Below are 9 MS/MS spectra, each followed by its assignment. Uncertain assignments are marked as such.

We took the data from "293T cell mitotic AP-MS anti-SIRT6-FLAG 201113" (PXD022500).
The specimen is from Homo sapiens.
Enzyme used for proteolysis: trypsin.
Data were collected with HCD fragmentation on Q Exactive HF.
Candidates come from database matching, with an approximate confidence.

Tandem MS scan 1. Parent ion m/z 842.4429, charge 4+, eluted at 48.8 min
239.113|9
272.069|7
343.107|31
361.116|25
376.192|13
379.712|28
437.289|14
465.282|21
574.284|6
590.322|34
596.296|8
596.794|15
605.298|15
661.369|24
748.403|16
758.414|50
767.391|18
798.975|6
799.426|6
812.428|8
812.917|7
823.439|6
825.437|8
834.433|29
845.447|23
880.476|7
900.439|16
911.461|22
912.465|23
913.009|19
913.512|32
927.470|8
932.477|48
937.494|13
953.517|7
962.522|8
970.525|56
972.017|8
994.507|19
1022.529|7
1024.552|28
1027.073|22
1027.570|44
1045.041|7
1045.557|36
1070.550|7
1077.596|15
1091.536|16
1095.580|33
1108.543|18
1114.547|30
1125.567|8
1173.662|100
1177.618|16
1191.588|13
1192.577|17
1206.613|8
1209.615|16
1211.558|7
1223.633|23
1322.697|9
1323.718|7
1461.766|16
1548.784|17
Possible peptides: not identified
Measured neutral mass: 3365.742 Da

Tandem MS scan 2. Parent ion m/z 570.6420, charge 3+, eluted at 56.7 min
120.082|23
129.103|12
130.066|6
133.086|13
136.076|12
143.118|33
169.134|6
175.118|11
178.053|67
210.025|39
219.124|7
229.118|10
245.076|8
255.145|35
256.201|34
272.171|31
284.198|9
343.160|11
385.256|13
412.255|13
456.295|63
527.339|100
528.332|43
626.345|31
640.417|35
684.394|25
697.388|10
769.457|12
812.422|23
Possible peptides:
1. (cam)-ILQDVADEEIAALPR: 0.70
Measured neutral mass: 1708.904 Da
Peak labels: 143.118 = a1 | 175.118 = y1 | 245.076 = int. DE | 255.145 = y2-NH3 | 256.201 = a2 | 272.171 = y2 | 284.198 = b2 | 343.160 = int. QDV | 385.256 = y3 | 412.255 = b3 | 456.295 = y4 | 527.339 = y5 | 626.345 = b5 | 640.417 = y6 | 697.388 = b6 | 769.457 = y7 | 812.422 = b7

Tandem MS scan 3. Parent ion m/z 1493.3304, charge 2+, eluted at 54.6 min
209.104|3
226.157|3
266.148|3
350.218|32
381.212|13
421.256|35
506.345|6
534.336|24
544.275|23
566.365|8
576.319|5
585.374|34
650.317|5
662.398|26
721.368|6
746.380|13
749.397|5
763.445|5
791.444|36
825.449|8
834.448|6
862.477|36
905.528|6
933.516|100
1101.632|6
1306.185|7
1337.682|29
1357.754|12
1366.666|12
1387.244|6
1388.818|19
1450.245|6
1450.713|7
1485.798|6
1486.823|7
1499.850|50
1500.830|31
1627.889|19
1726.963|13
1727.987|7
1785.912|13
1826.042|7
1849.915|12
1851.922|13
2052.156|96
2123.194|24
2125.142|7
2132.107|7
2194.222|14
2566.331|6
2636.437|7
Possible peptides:
1. VLHALQEAAPEVVQPTTVQSSTIPSLLR with an M+1 precursor: 0.90
Elemental formula: C132H222N36O42; Backbone bonds with an ion: 13 of 27; Species: Homo sapiens; Measured neutral mass: 2984.646 Da (M+1 peak)
Peak labels: 209.104 = int. HA | 350.218 = b3 | 421.256 = b4 | 506.345 = a5 | 534.336 = b5 | 585.374 = y5 | 662.398 = b6 | 763.445 = a7 | 791.444 = b7 | 862.477 = b8 | 905.528 = a9 | 933.516 = b9 | 1101.632 = y10 | 1357.754 = b13 | 1485.798 = b14 | 1499.850 = y14 | 1627.889 = y15 | 1726.963 = y16 | 1826.042 = y17 | 2052.156 = y19 | 2123.194 = y20 | 2194.222 = y21 | 2566.331 = b25-H2O

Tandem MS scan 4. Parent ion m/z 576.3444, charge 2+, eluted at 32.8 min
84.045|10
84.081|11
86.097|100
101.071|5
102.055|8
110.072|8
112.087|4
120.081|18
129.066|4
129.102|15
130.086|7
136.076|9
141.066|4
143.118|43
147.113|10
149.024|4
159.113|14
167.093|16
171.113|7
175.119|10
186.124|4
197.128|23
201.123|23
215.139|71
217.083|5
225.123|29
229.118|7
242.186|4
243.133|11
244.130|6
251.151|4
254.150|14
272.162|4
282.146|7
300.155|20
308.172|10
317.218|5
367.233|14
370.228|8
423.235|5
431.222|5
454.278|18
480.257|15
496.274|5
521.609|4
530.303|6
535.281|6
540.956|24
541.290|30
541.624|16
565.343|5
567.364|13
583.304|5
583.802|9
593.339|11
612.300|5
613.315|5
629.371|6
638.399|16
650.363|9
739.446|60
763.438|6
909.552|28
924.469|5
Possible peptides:
1. ELGITALH(cam)IK: 0.65
Measured neutral mass: 1150.674 Da
Peak labels: 84.045 = imm(E-H2O) | 84.081 = imm(K-NH3) | 86.097 = imm(L/I) | 102.055 = a1 | 110.072 = imm(H) | 129.102 = y1-H2O | 130.086 = y1-NH3 | 143.118 = int. LG-CO | 147.113 = y1 | 171.113 = int. LG | 215.139 = a2 | 225.123 = b2-H2O | 242.186 = y2-H2O | 243.133 = b2 | 272.162 = a3 | 282.146 = b3-H2O | 300.155 = b3 | 308.172 = int. LH(cam) | 370.228 = y6++ | 454.278 = y3 | 480.257 = int. TALH(cam) | 496.274 = b5-H2O | 567.364 = y4 | 638.399 = y5 | 739.446 = y6 | 909.552 = y8

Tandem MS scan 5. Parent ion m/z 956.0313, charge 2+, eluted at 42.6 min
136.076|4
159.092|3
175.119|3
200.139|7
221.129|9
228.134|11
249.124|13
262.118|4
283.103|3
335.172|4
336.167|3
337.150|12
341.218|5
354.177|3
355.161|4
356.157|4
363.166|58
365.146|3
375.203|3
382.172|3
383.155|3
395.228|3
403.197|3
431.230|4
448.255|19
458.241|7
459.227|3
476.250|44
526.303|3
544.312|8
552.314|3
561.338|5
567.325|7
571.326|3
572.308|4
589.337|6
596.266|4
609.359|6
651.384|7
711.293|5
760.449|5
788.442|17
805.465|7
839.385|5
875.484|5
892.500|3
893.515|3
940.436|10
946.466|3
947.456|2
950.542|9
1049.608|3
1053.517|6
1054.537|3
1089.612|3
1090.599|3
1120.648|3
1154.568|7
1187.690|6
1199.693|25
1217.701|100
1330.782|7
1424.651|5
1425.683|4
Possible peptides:
1. TFNLIPAVGLNVHSM(cam)LK: 0.30
2. TFNLIPAVGLNVH(cam)SMLK: 0.05
Measured neutral mass: 1910.048 Da
Peak labels under the best match: 221.129 = a2 | 228.134 = int. AVG | 249.124 = b2 | 335.172 = a3 | 341.218 = int. NLI | 363.166 = b3 | 375.203 = int. FNL | 431.230 = y3-NH3 | 448.255 = y3 | 458.241 = b4-H2O | 459.227 = b4-NH3 | 476.250 = b4 | 552.314 = int. PAVGLN | 561.338 = a5 | 571.326 = b5-H2O | 572.308 = b5-NH3 | 589.337 = b5

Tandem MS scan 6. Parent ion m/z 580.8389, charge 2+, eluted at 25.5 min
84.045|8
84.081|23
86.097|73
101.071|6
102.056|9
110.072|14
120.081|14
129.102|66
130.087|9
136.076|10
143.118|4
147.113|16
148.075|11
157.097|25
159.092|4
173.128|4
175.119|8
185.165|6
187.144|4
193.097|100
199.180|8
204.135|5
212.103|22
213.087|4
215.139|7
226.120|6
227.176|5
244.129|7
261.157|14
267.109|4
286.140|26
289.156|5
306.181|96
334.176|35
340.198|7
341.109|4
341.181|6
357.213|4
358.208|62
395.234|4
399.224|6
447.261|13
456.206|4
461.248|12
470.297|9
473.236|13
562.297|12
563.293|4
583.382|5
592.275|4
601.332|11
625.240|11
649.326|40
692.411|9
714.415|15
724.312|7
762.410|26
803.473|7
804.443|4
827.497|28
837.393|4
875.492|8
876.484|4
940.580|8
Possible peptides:
1. (cam)-YLILKDPNK: 0.90
Elemental formula: C54H89N13O15; Backbone bonds with an ion: 8 of 8; Species: Homo sapiens; Measured neutral mass: 1159.663 Da
Peak labels: 84.081 = imm(K-NH3) | 86.097 = imm(L/I) | 129.102 = y1-H2O | 130.087 = y1-NH3 | 136.076 = imm(Y) | 147.113 = y1 | 193.097 = a1 | 199.180 = int. LI-CO | 212.103 = int. PN | 213.087 = int. DP | 227.176 = int. LI | 244.129 = y2-NH3 | 261.157 = y2 | 306.181 = a2 | 334.176 = b2 | 340.198 = y3-H2O | 341.181 = y3-NH3 | 357.213 = int. LKD | 358.208 = y3 | 447.261 = b3 | 456.206 = y4-NH3 | 470.297 = int. ILKD | 473.236 = y4 | 601.332 = y5 | 714.415 = y6 | 803.473 = b6 | 827.497 = y7 | 940.580 = y8

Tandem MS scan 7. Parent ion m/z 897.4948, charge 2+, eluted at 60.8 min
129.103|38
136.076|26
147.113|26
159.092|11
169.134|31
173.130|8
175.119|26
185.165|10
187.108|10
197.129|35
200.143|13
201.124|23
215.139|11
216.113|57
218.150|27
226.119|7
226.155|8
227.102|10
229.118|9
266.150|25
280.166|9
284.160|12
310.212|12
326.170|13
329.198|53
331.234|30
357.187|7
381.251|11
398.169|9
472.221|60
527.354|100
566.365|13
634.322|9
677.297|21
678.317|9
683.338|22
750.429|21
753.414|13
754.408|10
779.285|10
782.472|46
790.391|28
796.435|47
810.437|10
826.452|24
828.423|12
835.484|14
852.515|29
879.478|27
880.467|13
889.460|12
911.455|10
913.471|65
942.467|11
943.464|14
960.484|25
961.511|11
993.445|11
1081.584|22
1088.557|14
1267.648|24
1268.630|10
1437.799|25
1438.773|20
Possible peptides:
1. (cam)-WLDLKDNPLDPVLAK: 0.75
Measured neutral mass: 1792.975 Da
Peak labels: 129.103 = y1-H2O | 147.113 = y1 | 159.092 = imm(W) | 201.124 = y2-NH3 | 216.113 = a1 | 218.150 = y2 | 310.212 = int. PVL | 326.170 = int. PLD | 329.198 = a2 | 331.234 = y3 | 357.187 = b2 | 381.251 = int. PVLA | 472.221 = b3 | 527.354 = y5 | 634.322 = b10++ | 828.423 = b6 | 835.484 = y8-NH3 | 852.515 = y8 | 942.467 = b7 | 1081.584 = y10 | 1267.648 = b10 | 1437.799 = y13

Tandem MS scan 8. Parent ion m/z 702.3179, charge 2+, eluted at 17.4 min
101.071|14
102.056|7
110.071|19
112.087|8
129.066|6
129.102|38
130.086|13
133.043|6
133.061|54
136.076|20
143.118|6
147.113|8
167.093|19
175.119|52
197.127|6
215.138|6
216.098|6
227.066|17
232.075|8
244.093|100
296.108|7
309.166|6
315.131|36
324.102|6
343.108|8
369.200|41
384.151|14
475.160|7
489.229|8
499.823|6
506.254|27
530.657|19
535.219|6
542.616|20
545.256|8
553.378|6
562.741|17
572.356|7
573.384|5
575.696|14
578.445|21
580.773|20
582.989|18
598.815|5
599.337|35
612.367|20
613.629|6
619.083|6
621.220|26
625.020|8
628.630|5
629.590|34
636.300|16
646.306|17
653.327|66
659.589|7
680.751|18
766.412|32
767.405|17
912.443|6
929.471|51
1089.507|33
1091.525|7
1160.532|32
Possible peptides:
1. DQAC(cam)YIFHH(cam)R: 0.75
Measured neutral mass: 1402.621 Da
Peak labels: 101.071 = imm(Q) | 110.071 = imm(H) | 112.087 = imm(R-NH3) | 133.043 = imm(C(cam)) | 136.076 = imm(Y) | 175.119 = y1 | 216.098 = a2 | 227.066 = b2-NH3 | 232.075 = int. AC(cam) | 244.093 = b2 | 296.108 = int. C(cam)Y-CO | 315.131 = b3 | 324.102 = int. C(cam)Y | 369.200 = y2 | 475.160 = b4 | 489.229 = y3-NH3 | 506.254 = y3 | 545.256 = y7++ | 580.773 = y8++ | 636.300 = y4-NH3 | 653.327 = y4 | 766.412 = y5 | 912.443 = y6-NH3 | 929.471 = y6 | 1089.507 = y7 | 1160.532 = y8

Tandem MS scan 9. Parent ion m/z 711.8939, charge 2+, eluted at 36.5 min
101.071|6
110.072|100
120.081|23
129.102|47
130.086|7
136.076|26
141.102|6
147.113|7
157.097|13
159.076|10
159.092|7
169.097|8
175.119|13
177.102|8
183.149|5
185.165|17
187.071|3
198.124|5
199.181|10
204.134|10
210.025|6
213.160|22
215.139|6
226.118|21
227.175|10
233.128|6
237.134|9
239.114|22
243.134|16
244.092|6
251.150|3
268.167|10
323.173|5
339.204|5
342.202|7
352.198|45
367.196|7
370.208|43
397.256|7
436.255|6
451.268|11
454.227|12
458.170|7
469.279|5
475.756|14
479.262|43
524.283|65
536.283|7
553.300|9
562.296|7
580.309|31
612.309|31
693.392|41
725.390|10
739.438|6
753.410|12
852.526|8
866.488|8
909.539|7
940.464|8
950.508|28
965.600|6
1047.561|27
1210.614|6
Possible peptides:
1. IVYPPQLPGE(cam)PR: 0.70
Measured neutral mass: 1421.773 Da
Peak labels: 101.071 = imm(Q) | 136.076 = imm(Y) | 175.119 = y1 | 185.165 = a2 | 213.160 = b2 | 268.167 = int. LPG | 323.173 = int. PPQ | 339.204 = int. PQL | 436.255 = int. PPQL | 454.227 = int. LPGE(cam) | 475.756 = y8++ | 524.283 = y9++ | 612.309 = y5 | 725.390 = y6 | 950.508 = y8 | 1047.561 = y9 | 1210.614 = y10